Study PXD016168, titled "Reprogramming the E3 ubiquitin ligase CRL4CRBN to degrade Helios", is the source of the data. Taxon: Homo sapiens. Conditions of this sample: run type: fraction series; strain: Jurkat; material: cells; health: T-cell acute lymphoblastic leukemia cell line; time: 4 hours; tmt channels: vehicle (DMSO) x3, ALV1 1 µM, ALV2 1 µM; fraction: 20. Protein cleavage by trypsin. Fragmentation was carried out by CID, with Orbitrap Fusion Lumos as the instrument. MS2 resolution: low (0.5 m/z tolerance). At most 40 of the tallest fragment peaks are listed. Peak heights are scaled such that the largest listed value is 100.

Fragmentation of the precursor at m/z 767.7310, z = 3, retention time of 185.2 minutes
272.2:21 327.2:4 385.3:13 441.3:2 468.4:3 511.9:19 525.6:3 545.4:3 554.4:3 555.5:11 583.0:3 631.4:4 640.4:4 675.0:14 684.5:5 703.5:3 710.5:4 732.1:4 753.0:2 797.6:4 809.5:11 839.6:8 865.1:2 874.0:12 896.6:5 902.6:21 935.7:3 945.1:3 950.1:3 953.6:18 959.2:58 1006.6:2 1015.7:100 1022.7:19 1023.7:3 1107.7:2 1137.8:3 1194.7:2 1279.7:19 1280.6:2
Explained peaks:
272.2,y2 +PR
385.3,y3 +I
555.5,y5 +GL
684.5,y6 +E
797.6,y7 +L
1022.7,y9 +PQ
511.9,y9^2
1137.8,y10 +D
1194.7,y11 +G
675.0,y13^2 +PG
703.5,y14^2 +G
732.1,y15^2 +G
710.5,b4
839.6,b5 +E
896.6,b6 +G
953.6,b7 +G
1107.7,b9 +PG
554.4,b9^2
583.0,b10^2 +G
1279.7,b11 +D
640.4,b11^2
753.0,b13^2 +PQ
809.5,b14^2 +L
874.0,b15^2 +E
902.6,b16^2 +G
959.2,b17^2 +L
1015.7,b18^2 +I
935.7,b7-H2O
631.4,b11-H2O^2
865.1,b15-H2O^2
950.1,b17-H2O^2
1023.7,y9 isotope
1280.6,b11 isotope
Call: [TMT6plex]-TFTMEGGPGGDPQLEGLIPR - 99%
Modified residues: a TMT 6/10/11-plex tag on the N-terminus
Mass error: +1.6 ppm
Share of listed intensity explained: 95%
Bond coverage: 13 of 19
Source protein: Kinesin-like protein KIFC1 (KIFC1, Q9BW19)
Protein's organism: Homo sapiens
Neutral mass: 2300.171 Da